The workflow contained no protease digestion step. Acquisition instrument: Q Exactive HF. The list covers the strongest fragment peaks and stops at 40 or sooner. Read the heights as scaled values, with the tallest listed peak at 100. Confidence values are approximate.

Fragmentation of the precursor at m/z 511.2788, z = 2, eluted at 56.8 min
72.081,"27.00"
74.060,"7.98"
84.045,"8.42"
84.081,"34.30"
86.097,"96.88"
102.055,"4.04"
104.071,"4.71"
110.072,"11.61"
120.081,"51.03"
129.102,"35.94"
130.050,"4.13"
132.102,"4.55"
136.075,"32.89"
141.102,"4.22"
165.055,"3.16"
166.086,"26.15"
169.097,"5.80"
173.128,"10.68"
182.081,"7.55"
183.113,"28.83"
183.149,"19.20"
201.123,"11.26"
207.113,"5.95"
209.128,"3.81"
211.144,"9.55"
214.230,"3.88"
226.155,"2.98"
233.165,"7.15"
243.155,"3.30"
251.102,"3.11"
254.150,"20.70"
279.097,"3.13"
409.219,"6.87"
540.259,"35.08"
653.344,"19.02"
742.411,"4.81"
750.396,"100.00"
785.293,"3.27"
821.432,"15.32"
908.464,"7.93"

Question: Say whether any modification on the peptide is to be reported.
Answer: Nope.

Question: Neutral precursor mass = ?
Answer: The neutral mass is 1020.543 Da, from (m/z − 1.00728) × 2.

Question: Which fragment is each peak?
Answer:
- 86.10: imm L/I
- 120.08: imm F
- 141.10: int AP-CO
- 166.09: y1
- 169.10: int AP
- 173.13: a2
- 183.11: b2-H2O
- 183.15: int PI-CO
- 201.12: b2
- 211.14: int PI
- 254.15: b3-H2O
- 409.22: y3
- 540.26: y4
- 653.34: y5
- 750.40: y6
- 821.43: y7
- 908.46: y8

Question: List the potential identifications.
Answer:
1. LSAPIMSRF [firm]

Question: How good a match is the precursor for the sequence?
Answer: The deviation from the calculated m/z of 511.2786 is +0.4 ppm.

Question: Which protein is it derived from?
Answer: DNA replication licensing factor MCM6 (MCM6, Q14566, Homo sapiens), residues 522 to 530.

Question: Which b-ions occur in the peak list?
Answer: b2.

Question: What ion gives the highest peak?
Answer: The annotation at m/z 750.396 is y6, which stands for the last 6 residues (PIMSRF), charge 1+.